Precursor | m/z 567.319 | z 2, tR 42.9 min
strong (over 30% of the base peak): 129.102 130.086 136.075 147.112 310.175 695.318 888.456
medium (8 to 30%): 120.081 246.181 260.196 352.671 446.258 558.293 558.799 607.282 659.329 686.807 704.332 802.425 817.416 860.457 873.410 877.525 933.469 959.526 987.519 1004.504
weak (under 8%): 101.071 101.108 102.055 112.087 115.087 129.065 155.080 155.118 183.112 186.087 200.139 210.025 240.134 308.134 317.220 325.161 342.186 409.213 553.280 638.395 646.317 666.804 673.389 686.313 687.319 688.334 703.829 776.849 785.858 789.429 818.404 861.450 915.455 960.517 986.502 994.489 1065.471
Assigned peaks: 129.10 y1-H2O, 147.11 y1, 130.09 y1-NH3, 136.08 Y immonium, 888.46 b8, 607.28 b5, 352.67 b6^2, 987.52 b9, 817.42 b7, 959.53 y9-H2O, 246.18 y2, 704.33 b6, 860.46 a8, 673.39 y6-NH3, 789.43 a7, 409.21 b7^2, 101.11 K immonium, 317.22 y3, 102.06 E immonium, 112.09 R-NH3 immonium
Leading candidate: RETGYPLAVK
How sure: 99%
Monoisotopic mass: 1132.6241 Da
Bond coverage: 5 of 9
Protein match: Ubiquitin carboxyl-terminal hydrolase 5 (USP5, P45974)
Taxon: Homo sapiens
Termini: one end was not made by the enzyme
Order not shown by the fragments: R1-Y5

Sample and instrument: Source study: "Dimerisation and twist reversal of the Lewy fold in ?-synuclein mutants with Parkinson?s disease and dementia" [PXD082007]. Species of origin: Homo sapiens. Sample conditions: material: brain; extract: sarkosyl-insoluble fraction; clinical group: Parkinson's disease; method: label-free LC-MS/MS, Q Exactive Plus. Digest: trypsin. Fragmentation = HCD.